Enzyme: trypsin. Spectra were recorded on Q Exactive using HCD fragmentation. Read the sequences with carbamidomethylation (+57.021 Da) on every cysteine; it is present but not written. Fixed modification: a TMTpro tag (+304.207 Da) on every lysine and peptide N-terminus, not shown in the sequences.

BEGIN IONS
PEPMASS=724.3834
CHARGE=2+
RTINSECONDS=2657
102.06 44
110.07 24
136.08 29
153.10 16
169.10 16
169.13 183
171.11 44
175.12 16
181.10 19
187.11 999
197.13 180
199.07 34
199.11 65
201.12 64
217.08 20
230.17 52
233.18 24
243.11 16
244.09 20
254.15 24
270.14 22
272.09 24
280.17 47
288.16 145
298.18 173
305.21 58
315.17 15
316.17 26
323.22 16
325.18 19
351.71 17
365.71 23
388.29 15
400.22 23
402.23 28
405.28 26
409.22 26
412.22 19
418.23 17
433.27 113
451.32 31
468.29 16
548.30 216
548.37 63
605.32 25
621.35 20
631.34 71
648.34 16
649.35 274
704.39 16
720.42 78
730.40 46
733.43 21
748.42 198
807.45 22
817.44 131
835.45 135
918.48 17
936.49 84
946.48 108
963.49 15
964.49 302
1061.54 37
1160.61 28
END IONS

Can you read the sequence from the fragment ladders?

The precursor at m/z 724.3834 with charge 2+ has a neutral mass of 1446.752 Da.

b ladder (N-terminus first), start = proton (1.007):
b1 433.27: +432.26 = Q with the terminal +304.21
b2 548.30: +115.03 = D
b3 649.35: +101.05 = T
b4 748.42: +99.07 = V
b5 835.45: +87.03 = S
b6 964.49: +129.04 = E
b7 1061.54: +97.05 = P
b8 1160.61: +99.07 = V
(MH+ - H2O) less the final b ion: 269.14 = unidentified residues

So far the sequence reads QDTVSEPV(269.14 Da), with masses in place of the unread parts.

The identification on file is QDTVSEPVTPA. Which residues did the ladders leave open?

The gap of 269.14 is TPA, calculated 269.138.
Total: 1446.753 Da calculated, 1446.752 Da from the precursor.

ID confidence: secure
Annotated peaks:
102.06,imm(E)
169.10,y2-18
169.13,internal PV-28
171.11,internal TP-28
181.10,internal TP-18
187.11,y2
197.13,internal PV
199.07,internal DT-18
199.11,internal TP
201.12,internal TV
217.08,internal DT
270.14,y3-18
280.17,internal PVT-18
288.16,y3
298.18,internal PVT
305.21,tag ion
405.28,a1
433.27,b1
548.30,b2
621.35,a3
631.34,b3-18
649.35,b3
720.42,a4
730.40,b4-18
748.42,b4
807.45,a5
817.44,b5-18
835.45,b5
936.49,a6
946.48,b6-18
964.49,b6
1061.54,b7
1160.61,b8